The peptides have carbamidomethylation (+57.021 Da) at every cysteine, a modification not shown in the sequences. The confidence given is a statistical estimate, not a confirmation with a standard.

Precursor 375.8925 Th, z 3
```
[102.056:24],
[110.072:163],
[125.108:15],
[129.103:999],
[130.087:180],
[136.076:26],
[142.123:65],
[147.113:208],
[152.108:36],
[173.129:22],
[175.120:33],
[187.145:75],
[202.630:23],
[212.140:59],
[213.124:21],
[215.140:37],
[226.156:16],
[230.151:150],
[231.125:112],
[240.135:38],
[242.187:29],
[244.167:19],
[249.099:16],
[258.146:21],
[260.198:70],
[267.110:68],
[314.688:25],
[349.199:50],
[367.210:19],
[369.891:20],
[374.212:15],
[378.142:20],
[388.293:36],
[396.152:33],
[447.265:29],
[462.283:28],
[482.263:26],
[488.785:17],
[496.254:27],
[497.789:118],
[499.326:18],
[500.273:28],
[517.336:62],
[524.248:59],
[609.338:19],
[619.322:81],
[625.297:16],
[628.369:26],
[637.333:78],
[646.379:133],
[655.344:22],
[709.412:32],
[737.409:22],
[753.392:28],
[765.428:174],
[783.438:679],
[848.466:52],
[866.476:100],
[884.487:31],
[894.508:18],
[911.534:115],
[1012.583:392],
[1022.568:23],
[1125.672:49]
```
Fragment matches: 147.113 -> y1 +K, 260.198 -> y2 +L, 388.293 -> y3 +K, 517.336 -> y4 +E, 646.379 -> y5 +E, 783.438 -> y6 +H, 911.534 -> y7 +K, 1012.583 -> y8 +T, 215.140 -> b2 +LT, 609.338 -> b5 +KHE, 866.476 -> b7 +EK, 129.103 -> y1-H2O, 130.087 -> y1-NH3, 242.187 -> y2-H2O, 499.326 -> y4-H2O, 628.369 -> y5-H2O, 314.688 -> y5-H2O²⁺, 765.428 -> y6-H2O, 894.508 -> y7-NH3, 447.265 -> y7-H2O²⁺, 497.789 -> y8-H2O²⁺, 462.283 -> b4-H2O, 848.466 -> b7-H2O, 187.145 -> a2, 369.891 -> precursor-H2O³⁺, 1125.672 -> precursor, 212.140 -> TK-H2O internal, 230.151 -> TK internal, 240.135 -> EK-H2O internal, 249.099 -> HE-H2O internal, 258.146 -> EK internal, 267.110 -> HE internal, 349.199 -> TKH-H2O internal, 367.210 -> TKH internal, 378.142 -> HEE-H2O internal, 396.152 -> HEE internal, 496.254 -> TKHE internal, 500.273 -> EEKL internal, 524.248 -> KHEE internal, 102.056 -> immonium E, 110.072 -> immonium H
Matches:
1. LTKHEEKLK (confident)
Modified residues: none
Formula: C50H88N14O15
Error: +0.3 ppm
Bonds covered: 8 of 8
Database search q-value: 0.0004
From protein: Large ribosomal subunit protein uL29 (Rpl35, Q6ZWV7)
Residues the ladder does not order: none

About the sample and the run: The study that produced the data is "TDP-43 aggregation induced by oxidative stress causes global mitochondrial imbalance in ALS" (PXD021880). Sampled organism(s): Mus musculus. The protease here was trypsin. Spectra were acquired on Q Exactive HF. Charge deconvolution was applied to those fragments whose charge was readable.